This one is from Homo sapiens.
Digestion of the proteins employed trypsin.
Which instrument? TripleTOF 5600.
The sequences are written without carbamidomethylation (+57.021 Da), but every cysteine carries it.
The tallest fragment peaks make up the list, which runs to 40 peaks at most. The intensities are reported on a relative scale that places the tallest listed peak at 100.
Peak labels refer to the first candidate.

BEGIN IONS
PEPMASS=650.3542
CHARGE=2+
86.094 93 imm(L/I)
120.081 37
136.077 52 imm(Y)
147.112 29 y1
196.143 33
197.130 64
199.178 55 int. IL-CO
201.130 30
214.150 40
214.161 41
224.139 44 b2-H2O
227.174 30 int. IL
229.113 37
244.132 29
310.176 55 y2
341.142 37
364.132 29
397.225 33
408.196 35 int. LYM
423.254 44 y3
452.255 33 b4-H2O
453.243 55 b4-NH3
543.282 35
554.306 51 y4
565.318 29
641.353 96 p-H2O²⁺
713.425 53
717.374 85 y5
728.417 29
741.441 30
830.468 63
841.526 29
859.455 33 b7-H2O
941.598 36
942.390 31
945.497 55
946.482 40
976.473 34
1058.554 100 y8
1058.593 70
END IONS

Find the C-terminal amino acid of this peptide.
K, that is, lysine.

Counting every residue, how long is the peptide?
Residues: 10.

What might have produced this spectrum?
QILDLYMLYK
ID confidence: confident, 99%
Lower-ranked matches: none in contention

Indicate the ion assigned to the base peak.
Assignment for m/z 1058.554: y8, i.e. the last 8 residues (LDLYMLYK), charge 1+.

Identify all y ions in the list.
y1, y2, y3, y4, y5 and y8.

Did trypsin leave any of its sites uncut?
Zero.

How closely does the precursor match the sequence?
m/z (calc) = 650.3545; error = -0.5 ppm.